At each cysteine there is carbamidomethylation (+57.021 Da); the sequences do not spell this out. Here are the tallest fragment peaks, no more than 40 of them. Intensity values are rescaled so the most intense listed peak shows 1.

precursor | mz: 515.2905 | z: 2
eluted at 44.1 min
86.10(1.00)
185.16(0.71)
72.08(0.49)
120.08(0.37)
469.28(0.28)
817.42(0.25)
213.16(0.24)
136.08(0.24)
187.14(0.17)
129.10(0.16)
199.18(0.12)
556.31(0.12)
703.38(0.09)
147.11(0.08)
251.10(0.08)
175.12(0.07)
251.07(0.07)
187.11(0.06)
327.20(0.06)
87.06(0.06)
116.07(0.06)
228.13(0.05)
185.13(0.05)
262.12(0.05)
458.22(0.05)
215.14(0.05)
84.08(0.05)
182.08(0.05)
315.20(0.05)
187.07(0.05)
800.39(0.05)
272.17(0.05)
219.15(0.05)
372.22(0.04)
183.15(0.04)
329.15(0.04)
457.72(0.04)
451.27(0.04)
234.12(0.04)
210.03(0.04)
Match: VLNFSPGPAK 99%
Modified residues: none | Formula: C48H76N12O13 | Precursor error: +0.9 ppm | Share of listed intensity explained: 75% | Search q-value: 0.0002 | Neutral mass: 1028.566 Da | Order taken from the database: V1-L2, P8-A9
Fragment annotation: 147.11 -> y1, 315.20 -> y3, 372.22 -> y4, 469.28 -> y5, 556.31 -> y6, 703.38 -> y7, 817.42 -> y8, 213.16 -> b2, 327.20 -> b3, 129.10 -> y1-H2O, 800.39 -> y8-NH3, 185.16 -> a2, 228.13 -> internal LN, 234.12 -> internal NF-CO, 262.12 -> internal NF, 72.08 -> imm(V), 84.08 -> imm(K-NH3), 86.10 -> imm(L/I), 87.06 -> imm(N), 120.08 -> imm(F)

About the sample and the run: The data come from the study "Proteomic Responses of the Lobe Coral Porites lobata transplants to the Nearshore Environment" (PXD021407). Sample origin: Porites lobata. Sample conditions: material: coral fragment; extract: host S9 post-mitochondrial protein fraction, tryptic digest. The protease here was trypsin. How were the spectra acquired? On Q Exactive, using HCD.